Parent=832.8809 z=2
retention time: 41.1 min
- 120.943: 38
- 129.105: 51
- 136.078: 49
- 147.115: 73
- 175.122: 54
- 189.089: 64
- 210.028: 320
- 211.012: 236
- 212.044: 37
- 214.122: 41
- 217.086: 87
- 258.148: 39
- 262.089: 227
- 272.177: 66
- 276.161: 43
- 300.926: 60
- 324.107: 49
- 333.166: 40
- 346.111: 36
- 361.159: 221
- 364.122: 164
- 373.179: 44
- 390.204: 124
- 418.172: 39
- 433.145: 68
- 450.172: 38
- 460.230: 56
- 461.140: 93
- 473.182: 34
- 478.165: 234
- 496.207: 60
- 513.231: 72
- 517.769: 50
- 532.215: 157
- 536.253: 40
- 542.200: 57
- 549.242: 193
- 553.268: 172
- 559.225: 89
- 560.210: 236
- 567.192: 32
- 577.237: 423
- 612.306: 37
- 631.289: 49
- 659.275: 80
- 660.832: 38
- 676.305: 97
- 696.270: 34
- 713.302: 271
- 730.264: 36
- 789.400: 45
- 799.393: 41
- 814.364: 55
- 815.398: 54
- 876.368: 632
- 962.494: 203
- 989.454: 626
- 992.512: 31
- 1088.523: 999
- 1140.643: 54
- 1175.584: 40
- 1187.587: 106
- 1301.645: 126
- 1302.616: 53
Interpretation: SEM(ox)NVVIYC(cam)YNEK (almost certain, 99%)
Backbone bonds with an ion: 11 of 12; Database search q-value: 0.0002; Organism: Brochothrix thermosphacta; Observed mass: 1663.747 Da
Labelled peaks:
- 120.943: 38 unknown
- 129.105: 51 y1-18
- 136.078: 49 Imm-Y
- 147.115: 73 y1
- 175.122: 54 unknown
- 189.089: 64 a2
- 210.028: 320 unknown
- 211.012: 236 unknown
- 212.044: 37 unknown
- 214.122: 41 internal NV
- 217.086: 87 b2
- 258.148: 39 y2-18
- 262.089: 227 internal M(ox)N
- 272.177: 66 unknown
- 276.161: 43 y2
- 300.926: 60 unknown
- 324.107: 49 internal YC(cam)
- 333.166: 40 unknown
- 346.111: 36 b3-18
- 361.159: 221 internal M(ox)NV
- 364.122: 164 b3
- 373.179: 44 y3-17
- 390.204: 124 y3
- 418.172: 39 unknown
- 433.145: 68 unknown
- 450.172: 38 a4
- 460.230: 56 internal M(ox)NVV
- 461.140: 93 b4-17
- 473.182: 34 unknown
- 478.165: 234 b4
- 496.207: 60 unknown
- 513.231: 72 unknown
- 517.769: 50 unknown
- 532.215: 157 unknown
- 536.253: 40 y8-17^2+
- 542.200: 57 unknown
- 549.242: 193 a5
- 553.268: 172 y4
- 559.225: 89 b5-18
- 560.210: 236 b5-17
- 567.192: 32 internal C(cam)YNE
- 577.237: 423 b5
- 612.306: 37 b6-64
- 631.289: 49 unknown
- 659.275: 80 b6-17
- 660.832: 38 unknown
- 676.305: 97 b6
- 696.270: 34 y5-17
- 713.302: 271 y5
- 730.264: 36 unknown
- 789.400: 45 b7
- 799.393: 41 unknown
- 814.364: 55 unknown
- 815.398: 54 unknown
- 876.368: 632 y6
- 962.494: 203 unknown
- 989.454: 626 y7
- 992.512: 31 unknown
- 1088.523: 999 y8
- 1140.643: 54 unknown
- 1175.584: 40 unknown
- 1187.587: 106 y9
- 1301.645: 126 y10
- 1302.616: 53 unknown

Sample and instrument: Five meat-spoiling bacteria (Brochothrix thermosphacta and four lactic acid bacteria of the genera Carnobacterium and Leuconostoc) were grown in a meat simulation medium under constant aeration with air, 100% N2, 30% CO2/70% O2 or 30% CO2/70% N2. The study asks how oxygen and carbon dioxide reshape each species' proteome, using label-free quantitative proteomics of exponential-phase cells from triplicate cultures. Sample conditions: material: bacterial cells; medium: meat simulation medium; time: exponential growth phase. Digestion: trypsin. Precursors were fragmented using HCD; instrument: Q Exactive HF-X.